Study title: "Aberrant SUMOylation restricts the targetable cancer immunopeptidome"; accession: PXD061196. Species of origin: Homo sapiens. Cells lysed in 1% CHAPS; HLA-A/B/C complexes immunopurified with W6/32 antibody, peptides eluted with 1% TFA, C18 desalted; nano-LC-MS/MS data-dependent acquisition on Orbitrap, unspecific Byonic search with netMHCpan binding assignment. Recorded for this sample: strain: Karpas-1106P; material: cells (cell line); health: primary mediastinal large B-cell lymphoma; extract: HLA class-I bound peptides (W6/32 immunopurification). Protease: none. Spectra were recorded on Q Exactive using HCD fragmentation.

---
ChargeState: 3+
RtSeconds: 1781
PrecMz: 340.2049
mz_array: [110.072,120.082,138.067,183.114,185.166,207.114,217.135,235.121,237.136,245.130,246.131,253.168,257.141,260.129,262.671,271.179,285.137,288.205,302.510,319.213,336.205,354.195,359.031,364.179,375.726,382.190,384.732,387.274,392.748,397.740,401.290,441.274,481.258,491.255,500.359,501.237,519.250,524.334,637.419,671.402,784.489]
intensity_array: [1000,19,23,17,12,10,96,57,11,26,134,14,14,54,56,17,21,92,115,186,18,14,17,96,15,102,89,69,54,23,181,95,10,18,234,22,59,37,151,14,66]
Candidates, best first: {"HPFHVIRI": "99%"}
Theoretical neutral mass: 1017.5872 Da
Precursor mass error: +5.5 ppm
Share of listed intensity explained: 80%
Bond coverage: 6 of 7
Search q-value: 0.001
Precursor neutral mass: 1017.593 Da
Peak identities: imm. H 110.072; y4 500.359; y5++ 319.213; y3 401.290; y5 637.419; b3 382.190; internal PF-CO 217.135; b3-H2O 364.179; y7++ 441.274; y2 288.205; y6 784.489; b4 519.250; b2 235.121; b4++ 260.129; y6++ 392.748; internal PF 245.130; b4-H2O 501.237; internal FH 285.137; imm. F 120.082; a4 491.255; y2-NH3 271.179; a3 354.195; internal FH-CO 257.141; internal HV 237.136; internal PFHV 481.258